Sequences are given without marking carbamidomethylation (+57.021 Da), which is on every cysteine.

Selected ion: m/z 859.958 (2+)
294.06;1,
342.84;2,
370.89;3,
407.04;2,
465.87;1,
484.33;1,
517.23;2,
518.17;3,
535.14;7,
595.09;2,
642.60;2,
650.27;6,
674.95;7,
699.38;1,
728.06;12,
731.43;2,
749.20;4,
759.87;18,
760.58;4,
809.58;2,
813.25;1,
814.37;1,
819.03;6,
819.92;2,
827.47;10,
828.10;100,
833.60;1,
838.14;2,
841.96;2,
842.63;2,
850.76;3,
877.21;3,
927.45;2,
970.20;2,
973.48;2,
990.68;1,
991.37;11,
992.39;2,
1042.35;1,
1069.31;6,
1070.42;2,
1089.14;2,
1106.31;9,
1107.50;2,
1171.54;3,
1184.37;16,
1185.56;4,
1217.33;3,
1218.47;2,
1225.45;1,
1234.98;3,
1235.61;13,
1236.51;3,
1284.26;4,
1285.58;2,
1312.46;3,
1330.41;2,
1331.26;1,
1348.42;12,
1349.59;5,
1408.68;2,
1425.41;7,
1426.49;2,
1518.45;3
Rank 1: TVGIIEDNKVDQIM(+15.99)K
Estimated probability: 99%
Theoretical neutral mass: 1717.8920 Da
Cleavages seen: 11 of 14
Protein match: Aldehyde-alcohol dehydrogenase (C8U37_1337, A0A2T5I843)
Species: Trichococcus patagoniensis
Residues the ladder does not order: T1-V2, G3-I4, M14-K15
Annotated peaks: 370.89: b4, 517.23: y4-H2O, 518.17: y4-NH3, 535.14: y4, 650.27: y5, 674.95: y11²⁺, 728.06: b7, 749.20: y6, 759.87: y13²⁺, 850.76: p-H2O²⁺, 877.21: y7, 991.37: y8, 992.39: y8 13C, 1069.31: b10, 1070.42: b10 13C, 1106.31: y9, 1107.50: y9 13C, 1184.37: b11, 1185.56: b11 13C, 1217.33: y10-H2O, 1218.47: y10-H2O 13C, 1235.61: y10, 1236.51: y10 13C, 1312.46: b12, 1348.42: y11, 1349.59: y11 13C, 1425.41: b13, 1426.49: b13 13C, 1518.45: y13

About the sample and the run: Species of origin: Trichococcus patagoniensis. The sample: strain: DSM 18806T; material: cells; treatment: growth at 30 °C; extract: French press lysate, in-gel tryptic digest; fraction: gel slice a. Proteolysis was carried out with trypsin. Instrument: LTQ Orbitrap (fragmentation by CID). Fragments were measured at unit resolution, so match them within 0.5 m/z.